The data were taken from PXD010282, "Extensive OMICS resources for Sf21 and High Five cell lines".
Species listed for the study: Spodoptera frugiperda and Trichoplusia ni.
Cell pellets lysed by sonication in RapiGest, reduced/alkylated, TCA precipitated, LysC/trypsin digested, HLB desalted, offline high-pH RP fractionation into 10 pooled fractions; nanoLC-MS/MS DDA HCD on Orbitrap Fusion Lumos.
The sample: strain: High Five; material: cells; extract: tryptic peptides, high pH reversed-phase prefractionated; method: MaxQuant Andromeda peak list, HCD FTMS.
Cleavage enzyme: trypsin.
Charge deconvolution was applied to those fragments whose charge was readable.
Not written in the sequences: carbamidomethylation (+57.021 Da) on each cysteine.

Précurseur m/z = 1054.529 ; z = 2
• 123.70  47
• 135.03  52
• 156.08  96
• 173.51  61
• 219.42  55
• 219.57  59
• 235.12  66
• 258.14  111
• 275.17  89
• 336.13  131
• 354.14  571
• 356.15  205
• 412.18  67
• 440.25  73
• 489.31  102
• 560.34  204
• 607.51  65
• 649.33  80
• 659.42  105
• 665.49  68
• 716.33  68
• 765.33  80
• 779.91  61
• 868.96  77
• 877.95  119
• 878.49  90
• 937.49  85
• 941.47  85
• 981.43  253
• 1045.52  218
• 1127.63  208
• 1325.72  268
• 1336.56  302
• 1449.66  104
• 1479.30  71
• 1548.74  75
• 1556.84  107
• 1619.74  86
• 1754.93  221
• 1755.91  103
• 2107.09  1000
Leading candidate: TDHPTGSSPTPEEIVATLQK
Probability correct: 90%
Not ruled out: none found
Chemical formula: C90H146N24O34 | Calculated monoisotopic mass: 2107.0433 Da | Share of listed intensity explained: 64% | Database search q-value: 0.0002 | Organism: Trichoplusia ni | Residues whose order the peaks leave open: T1-H3, P4-T5, G6-S8, P9-T10, P11-E13, T17-L18, Q19-K20
Peaks accounted for:
m/z 275.17: y2
m/z 489.31: y4
m/z 560.34: y5
m/z 659.42: y6
m/z 1127.63: y10
m/z 1325.72: y12
m/z 1556.84: y15
m/z 1754.93: y17
m/z 877.95: y17++
m/z 354.14: b3
m/z 981.43: b10
m/z 1336.56: b13
m/z 1449.66: b14
m/z 1548.74: b15
m/z 1619.74: b16
m/z 258.14: y2-NH3
m/z 868.96: y17-H2O++
m/z 937.49: y18-H2O++
m/z 336.13: b3-H2O
m/z 765.33: b8-H2O
m/z 716.33: b14-H2O++
m/z 1045.52: precursor-H2O++
m/z 235.12: int HP
m/z 356.15: int PEE